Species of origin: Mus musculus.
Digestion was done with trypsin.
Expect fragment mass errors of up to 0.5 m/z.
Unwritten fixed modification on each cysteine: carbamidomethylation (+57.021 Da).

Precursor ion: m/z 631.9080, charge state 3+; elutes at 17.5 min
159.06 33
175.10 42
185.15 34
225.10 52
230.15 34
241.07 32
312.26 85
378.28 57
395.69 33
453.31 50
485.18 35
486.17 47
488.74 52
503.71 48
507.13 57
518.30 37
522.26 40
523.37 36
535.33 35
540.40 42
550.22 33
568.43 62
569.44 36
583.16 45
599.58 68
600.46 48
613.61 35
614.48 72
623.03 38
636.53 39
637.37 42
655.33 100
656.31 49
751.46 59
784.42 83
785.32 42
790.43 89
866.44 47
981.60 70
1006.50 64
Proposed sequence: HSLDSDEEDDDEEGSSK - secure
Molecular formula: C72H108N20O40; Precursor mass error: -0.5 ppm; Share of listed intensity explained: 35%
Matched peaks: 655.33 [b6], 784.42 [b7], 981.60 [y9], 751.46 [y7], 378.28 [y4], 225.10 [b2], 453.31 [b4], 656.31 [b6 iso1], 866.44 [y8], 785.32 [b7 iso1], 540.40 [b5], 637.37 [b6-H2O]